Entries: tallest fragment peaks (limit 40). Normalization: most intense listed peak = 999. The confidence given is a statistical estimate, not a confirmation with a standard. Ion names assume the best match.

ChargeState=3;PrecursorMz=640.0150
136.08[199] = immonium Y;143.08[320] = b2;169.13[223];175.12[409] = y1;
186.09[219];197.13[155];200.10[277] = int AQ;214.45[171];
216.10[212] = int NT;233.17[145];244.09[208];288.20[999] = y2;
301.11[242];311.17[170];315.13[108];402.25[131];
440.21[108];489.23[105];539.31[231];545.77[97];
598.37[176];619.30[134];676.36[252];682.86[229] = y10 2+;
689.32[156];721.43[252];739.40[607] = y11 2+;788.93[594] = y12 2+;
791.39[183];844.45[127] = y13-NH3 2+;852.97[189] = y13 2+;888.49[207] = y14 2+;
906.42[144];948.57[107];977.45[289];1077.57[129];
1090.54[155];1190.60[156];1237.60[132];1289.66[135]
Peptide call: AAAQVLNTLWQYRDLR
Match probability: 90%
Monoisotopic mass: 1917.0221 Da
Mass error: +0.6 ppm
Share of listed intensity explained: 48%
Bond coverage: 7 of 15
Protein match: Plakophilin-4 (Pkp4, Q68FH0)
Order not shown by the fragments: N7-D14
Likely also present: GQDFPVNEAFSQFLADDHHQVR (4+, m/z 640.05): b2 186.09, b3 301.11, y3 402.25, y4 539.31, y5 676.36, y6 791.39, y7 906.42, y8 977.45, y9 1090.54

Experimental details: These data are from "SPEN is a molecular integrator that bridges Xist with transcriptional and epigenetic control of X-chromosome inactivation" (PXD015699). Material from Mus musculus was analysed. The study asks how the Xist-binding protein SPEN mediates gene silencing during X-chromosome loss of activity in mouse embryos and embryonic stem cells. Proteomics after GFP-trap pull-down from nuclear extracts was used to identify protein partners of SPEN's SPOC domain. Recorded for this sample: material: nuclear extract; extract: GFP-trap immunoprecipitate. Protease: trypsin. These are HCD spectra acquired on Q Exactive HF-X.